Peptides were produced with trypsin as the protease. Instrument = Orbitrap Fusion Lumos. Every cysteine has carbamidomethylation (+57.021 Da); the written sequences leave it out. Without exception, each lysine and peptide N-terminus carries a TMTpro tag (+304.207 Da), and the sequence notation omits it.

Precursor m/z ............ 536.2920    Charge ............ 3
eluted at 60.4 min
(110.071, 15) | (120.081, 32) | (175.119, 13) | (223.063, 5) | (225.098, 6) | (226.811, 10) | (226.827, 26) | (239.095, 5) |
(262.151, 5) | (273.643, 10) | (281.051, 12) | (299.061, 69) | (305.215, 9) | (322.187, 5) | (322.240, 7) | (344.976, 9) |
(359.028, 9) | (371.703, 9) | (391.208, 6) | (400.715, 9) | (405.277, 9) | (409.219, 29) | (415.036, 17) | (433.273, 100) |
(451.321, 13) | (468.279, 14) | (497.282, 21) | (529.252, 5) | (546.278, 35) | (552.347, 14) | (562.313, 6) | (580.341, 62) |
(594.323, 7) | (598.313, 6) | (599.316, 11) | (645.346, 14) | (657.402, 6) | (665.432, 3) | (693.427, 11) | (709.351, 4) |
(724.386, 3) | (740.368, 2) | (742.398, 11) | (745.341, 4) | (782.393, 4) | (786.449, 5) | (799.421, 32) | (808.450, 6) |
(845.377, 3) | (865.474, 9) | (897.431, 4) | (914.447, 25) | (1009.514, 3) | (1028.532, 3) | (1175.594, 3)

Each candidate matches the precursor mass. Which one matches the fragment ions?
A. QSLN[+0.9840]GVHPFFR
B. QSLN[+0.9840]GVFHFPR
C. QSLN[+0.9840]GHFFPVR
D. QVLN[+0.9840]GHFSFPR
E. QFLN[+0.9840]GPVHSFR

QFLN[+0.9840]GPVHSFR, option E. For the b and y ions, the match counts are 3 for A, 2 for B, 2 for C, 2 for D and 15 for E.

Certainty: 99%
Fragment assignments:
b1	433.27
b2	580.34
y4	546.28
y7	799.42
immonium F	120.08
y3	409.22
y8	914.45
immonium H	110.07
a2	552.35
y5	645.35
y1	175.12
b3	693.43
y6	742.40
y4^2	273.64
a1	405.28
cleaved tag	305.22
b5	865.47
y6^2	371.70
y3-H2O	391.21
b4	808.45
int(HS)	225.10
y4-NH3	529.25
y2	322.19
y7-NH3	782.39
a3	665.43
y9-H2O	1009.51
y6-H2O	724.39